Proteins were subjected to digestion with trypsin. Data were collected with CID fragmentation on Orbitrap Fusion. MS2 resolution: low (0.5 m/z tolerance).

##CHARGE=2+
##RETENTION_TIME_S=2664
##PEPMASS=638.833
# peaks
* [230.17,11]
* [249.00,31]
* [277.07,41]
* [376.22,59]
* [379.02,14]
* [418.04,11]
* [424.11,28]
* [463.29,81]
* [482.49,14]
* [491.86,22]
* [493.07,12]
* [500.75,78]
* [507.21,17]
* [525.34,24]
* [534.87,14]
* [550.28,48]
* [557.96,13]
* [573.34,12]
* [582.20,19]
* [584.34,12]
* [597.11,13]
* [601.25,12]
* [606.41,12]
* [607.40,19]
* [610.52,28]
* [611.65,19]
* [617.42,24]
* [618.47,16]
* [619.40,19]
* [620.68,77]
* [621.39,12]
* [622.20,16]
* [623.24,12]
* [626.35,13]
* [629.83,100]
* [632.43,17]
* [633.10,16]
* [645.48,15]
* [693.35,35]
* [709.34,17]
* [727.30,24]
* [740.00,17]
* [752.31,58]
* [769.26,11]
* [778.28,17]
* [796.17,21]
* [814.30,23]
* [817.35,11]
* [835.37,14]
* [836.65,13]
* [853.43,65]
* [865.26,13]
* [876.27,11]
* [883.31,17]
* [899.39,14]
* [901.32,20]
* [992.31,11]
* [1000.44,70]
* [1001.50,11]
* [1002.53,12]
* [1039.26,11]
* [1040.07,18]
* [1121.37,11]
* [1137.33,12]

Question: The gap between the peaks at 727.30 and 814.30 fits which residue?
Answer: The gap equals 87.00 and corresponds to serine (S), which has a residue mass of 87.03.

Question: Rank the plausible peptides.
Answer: IYFTDSSSK(tmt)
Match confidence: very strong
Close rivals: none found

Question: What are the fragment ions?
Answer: 629.83 (precursor-H2O²⁺) | 463.29 (y2) | 500.75 (y7²⁺) | 1000.44 (y7) | 853.43 (y6) | 376.22 (y1) | 752.31 (y5) | 550.28 (y3) | 277.07 (b2) | 249.00 (a2) | 424.11 (b3) | 525.34 (b4) | 727.30 (b6) | 814.30 (b7) | 901.32 (b8) | 582.20 (y8²⁺) | 883.31 (b8-H2O) | 507.21 (b4-H2O) | 709.34 (b6-H2O) | 622.20 (b5-H2O) | 835.37 (y6-H2O) | 1001.50 (y7 13C)

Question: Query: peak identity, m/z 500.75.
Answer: The identity of the m/z 500.75 peak is y7²⁺: the last 7 residues (FTDSSSK), charge 2+.

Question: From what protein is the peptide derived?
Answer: Adipocyte plasma membrane-associated protein (APMAP, Q9HDC9), residues 212 to 220.

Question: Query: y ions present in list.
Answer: y1, y2, y3, y5, y6, y7 and y8.